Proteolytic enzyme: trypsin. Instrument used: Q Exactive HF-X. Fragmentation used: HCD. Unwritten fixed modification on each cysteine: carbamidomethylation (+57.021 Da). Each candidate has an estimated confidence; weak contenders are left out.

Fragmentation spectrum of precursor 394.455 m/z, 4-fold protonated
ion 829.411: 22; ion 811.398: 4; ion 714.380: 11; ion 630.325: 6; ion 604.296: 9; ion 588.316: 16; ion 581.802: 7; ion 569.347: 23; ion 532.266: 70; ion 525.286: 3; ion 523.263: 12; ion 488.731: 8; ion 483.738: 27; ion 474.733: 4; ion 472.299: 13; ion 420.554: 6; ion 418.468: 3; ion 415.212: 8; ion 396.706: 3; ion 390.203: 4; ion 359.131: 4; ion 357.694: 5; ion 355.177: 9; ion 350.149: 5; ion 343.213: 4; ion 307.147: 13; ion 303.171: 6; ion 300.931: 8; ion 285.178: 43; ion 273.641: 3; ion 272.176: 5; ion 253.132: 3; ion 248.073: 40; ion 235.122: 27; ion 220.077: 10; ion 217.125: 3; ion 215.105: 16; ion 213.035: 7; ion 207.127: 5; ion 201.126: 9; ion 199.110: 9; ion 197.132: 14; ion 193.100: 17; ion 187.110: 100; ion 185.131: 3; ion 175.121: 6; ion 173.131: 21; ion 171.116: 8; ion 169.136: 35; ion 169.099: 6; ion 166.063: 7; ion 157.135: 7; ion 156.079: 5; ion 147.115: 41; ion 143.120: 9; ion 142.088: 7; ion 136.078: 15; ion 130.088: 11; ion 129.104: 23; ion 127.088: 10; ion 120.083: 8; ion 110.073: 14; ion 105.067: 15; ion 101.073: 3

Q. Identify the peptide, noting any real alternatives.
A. DVTPVPHN[Deamidated]GCRPPK (99%)

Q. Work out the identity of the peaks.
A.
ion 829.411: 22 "y(7)"; ion 811.398: 4 "unknown"; ion 714.380: 11 "y(6)"; ion 630.325: 6 "y(11)++"; ion 604.296: 9 "unknown"; ion 588.316: 16 "unknown"; ion 581.802: 7 "y(10)++"; ion 569.347: 23 "unknown"; ion 532.266: 70 "y(9)++"; ion 525.286: 3 "unknown"; ion 523.263: 12 "unknown"; ion 488.731: 8 "unknown"; ion 483.738: 27 "y(8)++"; ion 474.733: 4 "unknown"; ion 472.299: 13 "unknown"; ion 420.554: 6 "y(11)+++"; ion 418.468: 3 "unknown"; ion 415.212: 8 "y(7)++"; ion 396.706: 3 "unknown"; ion 390.203: 4 "unknown"; ion 359.131: 4 "unknown"; ion 357.694: 5 "y(6)++"; ion 355.177: 9 "y(9)+++"; ion 350.149: 5 "internal PHN[Deamidated]"; ion 343.213: 4 "unknown"; ion 307.147: 13 "unknown"; ion 303.171: 6 "unknown"; ion 300.931: 8 "unknown"; ion 285.178: 43 "unknown"; ion 273.641: 3 "unknown"; ion 272.176: 5 "unknown"; ion 253.132: 3 "unknown"; ion 248.073: 40 "unknown"; ion 235.122: 27 "internal PH"; ion 220.077: 10 "unknown"; ion 217.125: 3 "unknown"; ion 215.105: 16 "b(2)"; ion 213.035: 7 "unknown"; ion 207.127: 5 "internal PH-CO"; ion 201.126: 9 "internal VT"; ion 199.110: 9 "internal TP"; ion 197.132: 14 "internal PV"; ion 193.100: 17 "unknown"; ion 187.110: 100 "a(2)"; ion 185.131: 3 "unknown"; ion 175.121: 6 "unknown"; ion 173.131: 21 "internal VT-CO"; ion 171.116: 8 "y(3)++"; ion 169.136: 35 "internal PV-CO"; ion 169.099: 6 "unknown"; ion 166.063: 7 "unknown"; ion 157.135: 7 "unknown"; ion 156.079: 5 "unknown"; ion 147.115: 41 "y(1)"; ion 143.120: 9 "unknown"; ion 142.088: 7 "unknown"; ion 136.078: 15 "unknown"; ion 130.088: 11 "y(1)-NH3"; ion 129.104: 23 "y(1)-H2O"; ion 127.088: 10 "unknown"; ion 120.083: 8 "unknown"; ion 110.073: 14 "imm(H)"; ion 105.067: 15 "unknown"; ion 101.073: 3 "unknown"